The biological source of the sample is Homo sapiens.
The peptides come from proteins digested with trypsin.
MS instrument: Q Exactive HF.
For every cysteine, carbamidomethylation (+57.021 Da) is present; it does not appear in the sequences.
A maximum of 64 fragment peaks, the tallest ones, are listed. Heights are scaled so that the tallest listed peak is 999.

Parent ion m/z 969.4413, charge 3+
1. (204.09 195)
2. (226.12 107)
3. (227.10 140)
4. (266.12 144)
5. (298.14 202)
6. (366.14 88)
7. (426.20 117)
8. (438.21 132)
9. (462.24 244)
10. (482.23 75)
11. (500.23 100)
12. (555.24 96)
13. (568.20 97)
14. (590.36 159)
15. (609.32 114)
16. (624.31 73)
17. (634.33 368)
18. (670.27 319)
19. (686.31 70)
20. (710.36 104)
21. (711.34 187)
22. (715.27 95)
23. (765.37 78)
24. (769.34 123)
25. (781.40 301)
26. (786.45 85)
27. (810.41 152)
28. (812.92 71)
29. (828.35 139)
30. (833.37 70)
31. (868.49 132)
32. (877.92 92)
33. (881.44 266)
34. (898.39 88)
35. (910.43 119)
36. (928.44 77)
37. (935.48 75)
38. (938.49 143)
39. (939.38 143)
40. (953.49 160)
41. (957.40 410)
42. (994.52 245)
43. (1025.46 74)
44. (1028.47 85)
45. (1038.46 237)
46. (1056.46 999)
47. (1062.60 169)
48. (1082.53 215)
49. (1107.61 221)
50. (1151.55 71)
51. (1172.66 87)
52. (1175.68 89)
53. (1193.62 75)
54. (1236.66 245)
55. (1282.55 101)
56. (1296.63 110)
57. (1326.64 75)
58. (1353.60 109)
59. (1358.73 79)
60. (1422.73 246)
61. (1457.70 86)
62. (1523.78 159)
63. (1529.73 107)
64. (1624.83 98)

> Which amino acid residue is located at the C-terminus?
Residue: glycine (G).

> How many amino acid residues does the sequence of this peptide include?
Length: 26 residues.

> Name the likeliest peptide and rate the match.
EGDHEFLEVPEAQEDVEATFPVHQPG
Probability: 99%

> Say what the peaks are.
438.21,y4
634.33,y6
781.40,y7
953.49,y9
1082.53,y10
1296.63,y12
568.20,b5
715.27,b6
828.35,b7
957.40,b8
1056.46,b9
1282.55,b11
1353.60,b12
935.48,y9-H2O
939.38,b8-H2O
1038.46,b9-H2O
1028.47,a9
298.14,internal PEA
426.20,internal PEAQ
462.24,internal PVHQ
555.24,internal PEAQE
670.27,internal PEAQED

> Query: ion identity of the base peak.
The peak at m/z 1056.46 is assigned to b9, which represents the first 9 residues (EGDHEFLEV), charge 1+.